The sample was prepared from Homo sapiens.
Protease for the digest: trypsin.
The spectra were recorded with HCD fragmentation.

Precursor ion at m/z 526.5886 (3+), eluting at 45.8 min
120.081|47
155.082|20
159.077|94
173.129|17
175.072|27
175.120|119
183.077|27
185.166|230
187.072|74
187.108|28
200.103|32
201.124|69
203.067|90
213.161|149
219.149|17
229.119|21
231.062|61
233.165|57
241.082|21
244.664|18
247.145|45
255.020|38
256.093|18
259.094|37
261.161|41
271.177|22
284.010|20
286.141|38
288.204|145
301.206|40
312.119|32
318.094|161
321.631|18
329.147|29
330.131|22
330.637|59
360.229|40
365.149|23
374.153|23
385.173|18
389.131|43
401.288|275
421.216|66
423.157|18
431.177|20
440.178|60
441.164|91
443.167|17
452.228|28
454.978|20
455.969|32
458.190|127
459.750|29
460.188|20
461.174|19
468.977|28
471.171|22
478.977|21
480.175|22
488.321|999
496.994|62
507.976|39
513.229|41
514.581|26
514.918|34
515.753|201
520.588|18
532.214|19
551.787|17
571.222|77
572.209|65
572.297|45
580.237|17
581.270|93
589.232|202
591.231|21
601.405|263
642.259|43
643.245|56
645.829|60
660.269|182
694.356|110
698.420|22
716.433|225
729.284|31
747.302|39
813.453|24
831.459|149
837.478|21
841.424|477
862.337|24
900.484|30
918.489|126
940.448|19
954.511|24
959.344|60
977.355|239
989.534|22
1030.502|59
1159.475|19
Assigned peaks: y1 (175.120); y2 (288.204); y3 (401.288); y4 (488.321); y4^2 (244.664); y5 (601.405); y5^2 (301.206); y6 (716.433); y7 (831.459); y8 (918.489); y8^2 (459.750); y9 (989.534); b2 (200.103); b3 (329.147); b4 (458.190); b5 (589.232); b6 (660.269); b7 (747.302); b9 (977.355); y2-NH3 (271.177); y6-H2O (698.420); y7-H2O (813.453); y8-H2O (900.484); y10-H2O^2 (551.787); b2-NH3 (183.077); b3-NH3 (312.119); b4-H2O (440.178); b4-NH3 (441.164); b5-H2O (571.222); b5-NH3 (572.209); b6-H2O (642.259); b6-NH3 (643.245); b7-H2O (729.284); b9-H2O (959.344); p-H2O^3 (520.588); AS internal (159.077); LS-CO internal (173.129); SD-CO internal (175.072); LS internal (201.124); SD internal (203.067); DL internal (229.119); DD internal (231.062); EE-H2O internal (241.082); EE internal (259.094); SDD internal (318.094); AEE internal (330.131); ASDD internal (389.131); SDDL internal (431.177); AEEM internal (461.174)
Putative IDs:
1) QAEEMASDDLSLIR [99%]
Modified residues: none
Monoisotopic mass: 1576.7403 Da
Precursor mass error: +2.3 ppm
Matched intensity: 63%
Protein: Baculoviral IAP repeat-containing protein 2 (BIRC2, Q13490)
Position in protein: 449-462
Species: Homo sapiens
Neutral mass: 1576.744 Da
Order not fixed by the main ion series: Q1-A2